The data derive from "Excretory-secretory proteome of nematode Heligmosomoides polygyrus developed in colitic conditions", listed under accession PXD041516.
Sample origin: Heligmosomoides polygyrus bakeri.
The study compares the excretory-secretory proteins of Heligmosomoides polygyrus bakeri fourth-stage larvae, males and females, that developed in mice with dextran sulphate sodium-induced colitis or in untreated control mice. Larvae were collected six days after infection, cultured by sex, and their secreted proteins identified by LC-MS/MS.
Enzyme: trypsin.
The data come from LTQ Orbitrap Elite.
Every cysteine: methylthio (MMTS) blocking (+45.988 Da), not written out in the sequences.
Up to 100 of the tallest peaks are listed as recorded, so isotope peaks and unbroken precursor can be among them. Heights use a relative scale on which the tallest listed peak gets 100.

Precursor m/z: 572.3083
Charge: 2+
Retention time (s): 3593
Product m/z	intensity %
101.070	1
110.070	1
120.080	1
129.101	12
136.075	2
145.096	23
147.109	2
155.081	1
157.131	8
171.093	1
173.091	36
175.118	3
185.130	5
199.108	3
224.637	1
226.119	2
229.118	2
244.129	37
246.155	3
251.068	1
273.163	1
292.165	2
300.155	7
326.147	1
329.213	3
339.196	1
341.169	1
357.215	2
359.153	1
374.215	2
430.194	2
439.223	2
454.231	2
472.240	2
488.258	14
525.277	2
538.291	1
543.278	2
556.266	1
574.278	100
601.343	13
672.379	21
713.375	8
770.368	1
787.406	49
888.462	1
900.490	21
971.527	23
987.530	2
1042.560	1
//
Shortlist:
  TAALDAINQAR (confidence 99%)
Elemental formula: C47H82N16O17; Calculated mass: 1142.6044 Da; Precursor mass error: -2.0 ppm; Intensity explained: 63%; Backbone bonds with an ion: 10 of 10; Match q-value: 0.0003; Protein: Venom allergen/ancylostoma secreted protein-like 1 isoform 2 (G4XWW4); Location: 33-43; Protein's organism: Heligmosomoides polygyrus; Precursor neutral mass: 1142.602 Da; Order not fixed by the main ion series: none
Annotated peaks: y(7) at 787.406 | b(3) at 244.129 | b(2) at 173.091 | y(9) at 971.527 | a(2) at 145.096 | y(8) at 900.490 | y(6) at 672.379 | y(4) at 488.258 | y(5) at 601.343 | internal ALD at 300.155 | internal AL at 185.130 | y(1) at 175.118 | y(2) at 246.155 | b(5) at 472.240 | y(3) at 374.215 | b(4) at 357.215 | b(5)-H2O at 454.231 | b(6) at 543.278 | b(3)-H2O at 226.119 | internal LD at 229.118 | y(10) at 1042.560 | imm(Q) at 101.070 | b(2)-H2O at 155.081